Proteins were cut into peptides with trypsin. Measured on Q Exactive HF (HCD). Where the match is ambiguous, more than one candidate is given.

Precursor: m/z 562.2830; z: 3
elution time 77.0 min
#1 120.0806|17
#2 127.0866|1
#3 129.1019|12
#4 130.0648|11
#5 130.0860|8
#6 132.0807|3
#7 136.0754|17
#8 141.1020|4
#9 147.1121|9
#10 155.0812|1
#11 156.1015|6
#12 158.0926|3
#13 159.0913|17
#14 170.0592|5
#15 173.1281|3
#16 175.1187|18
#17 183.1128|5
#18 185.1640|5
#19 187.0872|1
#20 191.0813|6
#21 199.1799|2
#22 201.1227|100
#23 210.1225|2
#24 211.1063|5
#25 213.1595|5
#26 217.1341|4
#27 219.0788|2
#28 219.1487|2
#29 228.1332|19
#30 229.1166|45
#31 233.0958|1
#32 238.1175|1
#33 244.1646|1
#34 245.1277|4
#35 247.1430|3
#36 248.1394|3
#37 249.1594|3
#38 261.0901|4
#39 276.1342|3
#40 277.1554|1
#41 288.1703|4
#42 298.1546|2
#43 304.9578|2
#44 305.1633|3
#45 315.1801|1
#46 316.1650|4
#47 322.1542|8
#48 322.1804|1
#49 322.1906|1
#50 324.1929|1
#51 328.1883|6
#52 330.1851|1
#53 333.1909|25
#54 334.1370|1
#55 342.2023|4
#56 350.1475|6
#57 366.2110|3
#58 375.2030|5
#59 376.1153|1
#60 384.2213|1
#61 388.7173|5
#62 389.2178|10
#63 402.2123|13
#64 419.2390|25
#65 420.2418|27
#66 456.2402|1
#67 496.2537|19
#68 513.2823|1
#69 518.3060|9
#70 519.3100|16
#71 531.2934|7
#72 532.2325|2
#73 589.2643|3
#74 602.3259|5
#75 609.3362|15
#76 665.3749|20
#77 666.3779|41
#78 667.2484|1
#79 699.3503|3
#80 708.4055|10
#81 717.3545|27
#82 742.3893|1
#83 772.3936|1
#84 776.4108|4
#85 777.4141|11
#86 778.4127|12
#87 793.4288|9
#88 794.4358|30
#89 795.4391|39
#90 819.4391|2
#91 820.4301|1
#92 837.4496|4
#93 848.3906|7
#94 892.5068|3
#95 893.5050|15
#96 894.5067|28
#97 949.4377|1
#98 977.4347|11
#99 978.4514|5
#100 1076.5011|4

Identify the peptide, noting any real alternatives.
KGPTFADMEVLYWK [99%]

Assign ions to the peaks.
F immonium at 120.0806, y1-H2O at 129.1019, y1-NH3 at 130.0860, Y immonium at 136.0754, y1 at 147.1121, W immonium at 159.0913, y2-H2O at 315.1801, y2-NH3 at 316.1650, EVL-H2O internal at 324.1929, y2 at 333.1909, FAD internal at 334.1370, EVL internal at 342.2023, b4-H2O at 366.2110, DME internal at 376.1153, b4 at 384.2213, y3 at 496.2537, b5-H2O at 513.2823, b5 at 531.2934, b6 at 602.3259, y4 at 609.3362, y5 at 708.4055, b7 at 717.3545, y6-H2O at 819.4391, y6 at 837.4496, b8 at 848.3906, a9 at 949.4377, b9 at 977.4347, b10 at 1076.5011
Probably mixed in: DIVQFVPFR [z=2] - y1 at 175.1187, b2 at 229.1166, y3 at 419.2390, b4 at 456.2402, y4 at 518.3060, y5 at 665.3749, y6 at 793.4288